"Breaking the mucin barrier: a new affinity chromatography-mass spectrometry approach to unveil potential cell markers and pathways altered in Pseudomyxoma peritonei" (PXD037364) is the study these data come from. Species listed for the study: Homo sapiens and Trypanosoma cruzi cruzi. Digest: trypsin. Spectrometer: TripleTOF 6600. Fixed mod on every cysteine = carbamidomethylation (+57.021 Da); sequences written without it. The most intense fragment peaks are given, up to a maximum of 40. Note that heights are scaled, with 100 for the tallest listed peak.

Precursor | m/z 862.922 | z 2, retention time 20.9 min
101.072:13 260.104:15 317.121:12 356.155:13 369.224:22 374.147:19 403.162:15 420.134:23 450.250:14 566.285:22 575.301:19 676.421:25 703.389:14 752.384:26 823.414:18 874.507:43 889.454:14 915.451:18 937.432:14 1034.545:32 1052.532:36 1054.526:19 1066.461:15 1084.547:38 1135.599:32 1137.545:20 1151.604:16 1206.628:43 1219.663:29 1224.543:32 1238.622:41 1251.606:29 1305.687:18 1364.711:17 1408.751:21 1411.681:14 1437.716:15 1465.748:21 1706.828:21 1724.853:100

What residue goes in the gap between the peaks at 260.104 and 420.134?
For a gap of 160.030, the match is cysteine (C) with carbamidomethylation, with residue mass 160.031.

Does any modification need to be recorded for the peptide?
Negative.

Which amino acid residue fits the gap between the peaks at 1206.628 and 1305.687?
The two peaks differ by 99.059; this matches valine (V), residue mass 99.068.

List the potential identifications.
MQCVATCPTPPLPPR [99%]

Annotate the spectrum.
[(1206.628, "y11"), (874.507, "y8"), (1135.599, "y10"), (1034.545, "y9"), (676.421, "y6"), (420.134, "b3"), (369.224, "y3"), (1465.748, "y13"), (1305.687, "y12"), (260.104, "b2"), (101.072, "imm Q")]

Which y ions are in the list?
y3, y6, y8, y9, y10, y11, y12 and y13.